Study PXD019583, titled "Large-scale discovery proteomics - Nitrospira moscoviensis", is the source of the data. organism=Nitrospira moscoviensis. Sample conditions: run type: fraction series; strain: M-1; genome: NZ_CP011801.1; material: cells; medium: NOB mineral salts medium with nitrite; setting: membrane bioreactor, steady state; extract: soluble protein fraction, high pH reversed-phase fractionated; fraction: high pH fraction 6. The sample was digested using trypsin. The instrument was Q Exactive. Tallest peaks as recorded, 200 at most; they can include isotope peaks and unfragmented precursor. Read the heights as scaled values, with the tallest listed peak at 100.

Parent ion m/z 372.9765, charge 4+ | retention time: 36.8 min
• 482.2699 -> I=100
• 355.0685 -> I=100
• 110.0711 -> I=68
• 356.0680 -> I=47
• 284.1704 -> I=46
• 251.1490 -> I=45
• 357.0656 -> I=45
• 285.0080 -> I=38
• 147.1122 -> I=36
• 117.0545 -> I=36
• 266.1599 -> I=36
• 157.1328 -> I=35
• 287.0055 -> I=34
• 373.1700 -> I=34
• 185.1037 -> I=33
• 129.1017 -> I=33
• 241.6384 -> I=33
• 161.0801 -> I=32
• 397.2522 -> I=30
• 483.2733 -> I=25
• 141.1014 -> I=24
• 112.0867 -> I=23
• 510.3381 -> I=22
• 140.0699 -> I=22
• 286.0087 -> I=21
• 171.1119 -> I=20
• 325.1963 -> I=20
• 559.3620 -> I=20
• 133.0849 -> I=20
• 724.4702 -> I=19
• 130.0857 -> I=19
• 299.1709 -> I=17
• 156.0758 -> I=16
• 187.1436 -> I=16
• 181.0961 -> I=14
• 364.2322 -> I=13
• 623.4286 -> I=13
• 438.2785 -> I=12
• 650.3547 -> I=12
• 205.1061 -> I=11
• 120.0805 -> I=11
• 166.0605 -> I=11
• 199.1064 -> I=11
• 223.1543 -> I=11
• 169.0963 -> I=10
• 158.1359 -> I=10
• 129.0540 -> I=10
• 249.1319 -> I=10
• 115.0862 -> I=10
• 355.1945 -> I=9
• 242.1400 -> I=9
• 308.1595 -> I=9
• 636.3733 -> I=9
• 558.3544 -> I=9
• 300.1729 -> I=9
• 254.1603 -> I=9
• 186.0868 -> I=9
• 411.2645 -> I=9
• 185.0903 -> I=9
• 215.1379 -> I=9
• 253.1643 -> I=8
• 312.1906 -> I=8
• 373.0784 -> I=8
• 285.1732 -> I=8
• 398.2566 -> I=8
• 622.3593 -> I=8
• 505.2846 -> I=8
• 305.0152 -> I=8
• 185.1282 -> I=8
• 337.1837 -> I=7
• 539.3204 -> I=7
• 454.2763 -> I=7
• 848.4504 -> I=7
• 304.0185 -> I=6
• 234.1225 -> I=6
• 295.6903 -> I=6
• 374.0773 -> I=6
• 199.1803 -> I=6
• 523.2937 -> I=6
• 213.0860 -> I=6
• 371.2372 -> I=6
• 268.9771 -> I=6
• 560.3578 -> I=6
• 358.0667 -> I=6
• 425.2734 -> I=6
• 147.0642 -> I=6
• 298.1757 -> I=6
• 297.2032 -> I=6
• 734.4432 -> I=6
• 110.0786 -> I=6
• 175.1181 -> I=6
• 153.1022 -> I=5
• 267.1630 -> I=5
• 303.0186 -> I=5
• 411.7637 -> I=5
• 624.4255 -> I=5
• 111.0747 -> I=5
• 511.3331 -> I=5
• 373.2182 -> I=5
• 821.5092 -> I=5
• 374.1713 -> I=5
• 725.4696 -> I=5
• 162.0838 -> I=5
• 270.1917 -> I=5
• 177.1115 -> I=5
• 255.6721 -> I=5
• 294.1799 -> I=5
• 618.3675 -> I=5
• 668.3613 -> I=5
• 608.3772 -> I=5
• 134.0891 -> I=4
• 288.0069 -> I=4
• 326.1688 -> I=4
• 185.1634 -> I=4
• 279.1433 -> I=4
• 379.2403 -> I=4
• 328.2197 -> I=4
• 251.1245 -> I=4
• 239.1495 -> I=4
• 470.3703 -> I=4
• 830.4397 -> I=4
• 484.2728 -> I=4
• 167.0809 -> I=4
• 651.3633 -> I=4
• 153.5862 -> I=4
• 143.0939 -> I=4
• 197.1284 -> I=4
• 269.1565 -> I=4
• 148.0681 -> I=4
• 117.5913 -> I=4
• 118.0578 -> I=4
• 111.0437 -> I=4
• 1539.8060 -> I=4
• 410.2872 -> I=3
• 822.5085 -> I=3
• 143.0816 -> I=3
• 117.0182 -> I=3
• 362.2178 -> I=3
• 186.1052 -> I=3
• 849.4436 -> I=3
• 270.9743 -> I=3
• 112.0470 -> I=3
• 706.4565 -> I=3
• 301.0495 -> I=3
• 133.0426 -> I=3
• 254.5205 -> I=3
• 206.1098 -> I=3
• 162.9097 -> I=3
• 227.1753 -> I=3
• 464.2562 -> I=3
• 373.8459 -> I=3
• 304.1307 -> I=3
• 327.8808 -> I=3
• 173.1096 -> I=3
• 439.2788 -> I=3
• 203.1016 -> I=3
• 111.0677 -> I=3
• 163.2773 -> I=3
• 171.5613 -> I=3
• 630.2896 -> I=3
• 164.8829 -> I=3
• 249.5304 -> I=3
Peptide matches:
  ETIRPAPTLILHK, confident
Modified residues: none; Elemental formula: C68H117N19O18; Precursor mass error: -3.7 ppm; Intensity explained: 37%; Observed mass: 1487.877 Da
Ions assigned: immonium H at 110.0711 | immonium R-NH3 at 112.0867 | y1-H2O at 129.1017 | y1-NH3 at 130.0857 | y1 at 147.1122 | a2 at 203.1016 | b2-H2O at 213.0860 | b4-H2O 2+ at 241.6384 | b4-H2O 2+ isotope at 242.1400 | y4 2+ at 255.6721 | y2-H2O at 266.1599 | y2-H2O isotope at 267.1630 | y2 at 284.1704 | y2 isotope at 285.1732 | internal PTL-H2O at 294.1799 | b5 2+ at 299.1709 | internal PTL at 312.1906 | internal RPA at 325.1963 | b3-H2O at 326.1688 | internal TLI at 328.2197 | internal ILH at 364.2322 | internal TIR at 371.2372 | y3 at 397.2522 | y3 isotope at 398.2566 | y7 2+ at 411.2645 | y7 2+ isotope at 411.7637 | internal PTLI at 425.2734 | internal IRPA at 438.2785 | internal IRPA isotope at 439.2788 | b4-H2O at 482.2699 | b4-H2O isotope at 483.2733 | b4-H2O 2nd isotope at 484.2728 | y4 at 510.3381 | y5 at 623.4286 | b6-H2O at 650.3547 | b6-H2O isotope at 651.3633 | b6 at 668.3613 | y6-H2O at 706.4565 | y6 at 724.4702 | y6 isotope at 725.4696 | y7 at 821.5092 | y7 isotope at 822.5085 | b8-H2O at 848.4504